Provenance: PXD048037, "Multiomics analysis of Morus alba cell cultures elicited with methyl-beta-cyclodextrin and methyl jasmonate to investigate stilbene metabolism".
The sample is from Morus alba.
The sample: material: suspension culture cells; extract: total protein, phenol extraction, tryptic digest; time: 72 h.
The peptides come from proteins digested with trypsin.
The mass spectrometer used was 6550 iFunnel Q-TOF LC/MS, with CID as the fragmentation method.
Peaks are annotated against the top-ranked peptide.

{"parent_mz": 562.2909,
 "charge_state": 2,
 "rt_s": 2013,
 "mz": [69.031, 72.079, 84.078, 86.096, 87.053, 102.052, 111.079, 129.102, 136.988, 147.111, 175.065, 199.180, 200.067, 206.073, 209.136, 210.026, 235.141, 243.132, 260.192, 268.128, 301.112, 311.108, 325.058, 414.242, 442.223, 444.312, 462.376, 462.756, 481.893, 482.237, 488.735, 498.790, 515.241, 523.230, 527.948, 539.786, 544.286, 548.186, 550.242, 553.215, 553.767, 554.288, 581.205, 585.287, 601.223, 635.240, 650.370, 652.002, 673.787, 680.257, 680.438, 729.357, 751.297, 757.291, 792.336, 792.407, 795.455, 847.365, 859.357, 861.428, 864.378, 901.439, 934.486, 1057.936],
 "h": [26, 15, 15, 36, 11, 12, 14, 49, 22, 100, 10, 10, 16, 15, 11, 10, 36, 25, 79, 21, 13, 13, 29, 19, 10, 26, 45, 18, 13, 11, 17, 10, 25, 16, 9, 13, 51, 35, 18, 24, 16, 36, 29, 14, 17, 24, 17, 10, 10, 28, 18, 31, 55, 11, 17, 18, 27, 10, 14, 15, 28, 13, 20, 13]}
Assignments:
mz,ion
147.111,y1
260.192,y2
444.312,y4
680.257,b5
751.297,b6
864.378,b7
129.102,y1-H2O
553.767,parent-NH3++
86.096,Imm-L/I
87.053,Imm-N
Candidates, best first:
* [Formyl]-NYYNPALIK: low